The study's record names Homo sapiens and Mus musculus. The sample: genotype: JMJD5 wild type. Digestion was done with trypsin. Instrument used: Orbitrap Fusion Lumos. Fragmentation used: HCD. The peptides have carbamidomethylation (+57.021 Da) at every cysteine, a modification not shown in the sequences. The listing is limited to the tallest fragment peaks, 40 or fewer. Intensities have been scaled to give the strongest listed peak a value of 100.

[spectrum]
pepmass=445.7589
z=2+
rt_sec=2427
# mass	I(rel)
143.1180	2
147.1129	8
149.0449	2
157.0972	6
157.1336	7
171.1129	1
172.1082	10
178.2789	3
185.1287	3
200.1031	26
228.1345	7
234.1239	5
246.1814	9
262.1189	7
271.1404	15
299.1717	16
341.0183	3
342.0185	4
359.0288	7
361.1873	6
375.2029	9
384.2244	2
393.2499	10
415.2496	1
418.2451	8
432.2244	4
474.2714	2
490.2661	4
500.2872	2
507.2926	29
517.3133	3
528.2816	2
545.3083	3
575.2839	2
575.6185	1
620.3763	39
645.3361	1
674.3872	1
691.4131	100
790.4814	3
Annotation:
143.1180 internal VA-CO
147.1129 y(1)
157.1336 internal AI-CO
171.1129 internal VA
172.1082 a(2)
185.1287 internal AI
200.1031 b(2)
228.1345 internal IN
234.1239 internal NF-CO
246.1814 y(2)
262.1189 internal NF
271.1404 b(3)
299.1717 internal AIN
361.1873 internal NFV
375.2029 internal INF
384.2244 b(4)
393.2499 y(3)
474.2714 internal INFV
490.2661 y(4)-NH3
507.2926 y(4)
620.3763 y(5)
645.3361 b(6)
674.3872 y(6)-NH3
691.4131 y(6)
790.4814 y(7)
What it could be:
1) [+43.0058]-GVAINFVK (prob. 0.85)
Mods: carbamylation on the N-terminus | Formula: C41H67N11O11 | Calculated mass: 889.5022 Da | Precursor error: +1.2 ppm | Explained intensity: 86% | Cleavages seen: 7 of 7 | Measured neutral mass: 889.503 Da